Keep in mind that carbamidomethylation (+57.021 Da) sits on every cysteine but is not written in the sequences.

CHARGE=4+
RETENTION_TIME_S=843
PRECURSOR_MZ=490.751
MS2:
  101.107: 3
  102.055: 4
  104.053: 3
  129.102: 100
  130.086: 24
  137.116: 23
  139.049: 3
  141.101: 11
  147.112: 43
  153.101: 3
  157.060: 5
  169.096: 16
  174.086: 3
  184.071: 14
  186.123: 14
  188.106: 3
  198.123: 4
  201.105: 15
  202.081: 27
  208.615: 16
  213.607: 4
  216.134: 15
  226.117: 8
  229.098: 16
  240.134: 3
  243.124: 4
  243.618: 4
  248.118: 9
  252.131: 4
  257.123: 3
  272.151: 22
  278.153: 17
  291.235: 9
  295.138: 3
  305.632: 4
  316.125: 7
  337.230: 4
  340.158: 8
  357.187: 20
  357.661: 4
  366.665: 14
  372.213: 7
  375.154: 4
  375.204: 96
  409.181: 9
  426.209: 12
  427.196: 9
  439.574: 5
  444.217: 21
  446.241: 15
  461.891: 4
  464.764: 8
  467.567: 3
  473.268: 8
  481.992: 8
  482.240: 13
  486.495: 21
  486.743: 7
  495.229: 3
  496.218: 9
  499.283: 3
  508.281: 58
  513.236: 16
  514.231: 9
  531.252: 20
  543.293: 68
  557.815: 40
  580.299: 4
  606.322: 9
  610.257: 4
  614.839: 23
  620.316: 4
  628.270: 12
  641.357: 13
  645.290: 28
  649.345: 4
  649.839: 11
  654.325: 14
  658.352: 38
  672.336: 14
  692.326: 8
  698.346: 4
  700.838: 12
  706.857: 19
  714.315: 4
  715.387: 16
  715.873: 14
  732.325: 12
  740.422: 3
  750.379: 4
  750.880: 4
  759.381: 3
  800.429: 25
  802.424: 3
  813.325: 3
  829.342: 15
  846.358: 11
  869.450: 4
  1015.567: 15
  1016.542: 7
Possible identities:
1. KNNSSNSNVSKKEPAPMK | 99%
Elemental formula: C80H138N26O29S; Calculated monoisotopic mass: 1958.9844 Da; Explained intensity: 78%; Bonds covered: 15 of 17; Protein match: Bromodomain-containing protein 4 (BRD4, O60885); Position in protein: 575-592; Taxon: Homo sapiens; Observed mass: 1958.975 Da
Ions assigned:
m/z 101.107: a1
m/z 102.055: imm(E)
m/z 104.053: imm(M)
m/z 129.102: y1-H2O
m/z 130.086: y1-NH3
m/z 141.101: internal PA-CO
m/z 147.112: y1
m/z 169.096: internal PA
m/z 174.086: internal NS-CO
m/z 184.071: internal NS-H2O
m/z 188.106: y3(2+)
m/z 198.123: internal SK-H2O
m/z 201.105: internal PM-CO
m/z 202.081: internal NS
m/z 213.607: b4-H2O(2+)
m/z 216.134: internal SK
m/z 226.117: b2-NH3
m/z 229.098: internal PM
m/z 257.123: b5-H2O(2+)
m/z 272.151: y5(2+)
m/z 278.153: y2
m/z 316.125: internal NNS
m/z 340.158: b3-NH3
m/z 357.187: b3
m/z 357.661: b7-H2O(2+)
m/z 366.665: b7(2+)
m/z 372.213: y10(3+)
m/z 375.204: y3
m/z 426.209: b4-H2O
m/z 427.196: b4-NH3
m/z 444.217: b4
m/z 446.241: y4
m/z 464.764: y8(2+)
m/z 473.268: internal SKKE
m/z 486.495: precursor-NH3(4+)
m/z 486.743: precursor-NH3(4+)+i
m/z 508.281: y9(2+)
m/z 513.236: b5-H2O
m/z 531.252: b5
m/z 543.293: y5
m/z 557.815: y10(2+)
m/z 606.322: y11-NH3(2+)
m/z 614.839: y11(2+)
m/z 628.270: b6-NH3
m/z 645.290: b6
m/z 649.345: y12-H2O(2+)
m/z 649.839: y12-NH3(2+)
m/z 654.325: y6-H2O
m/z 658.352: y12(2+)
m/z 672.336: y6
m/z 700.838: b13-NH3(2+)
m/z 706.857: y13-NH3(2+)
m/z 714.315: b7-H2O
m/z 732.325: b7
m/z 750.379: y14-NH3(2+)
m/z 750.880: y14-NH3(2+)+i
m/z 800.429: y7
m/z 829.342: b8-NH3

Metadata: The material is from Homo sapiens. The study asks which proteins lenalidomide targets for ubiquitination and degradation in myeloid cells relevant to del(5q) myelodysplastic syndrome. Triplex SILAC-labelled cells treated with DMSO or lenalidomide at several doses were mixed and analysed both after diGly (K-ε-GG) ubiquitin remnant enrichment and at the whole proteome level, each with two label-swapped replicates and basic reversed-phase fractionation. Sample conditions: extract: whole proteome; method: triplex SILAC (light/medium/heavy), basic reversed-phase fractionation, Q Exactive; silac mix: light lenalidomide 1 uM, medium lenalidomide 10 uM, heavy DMSO; fraction: 23. The peptides come from proteins digested with trypsin. Fragmentation: HCD.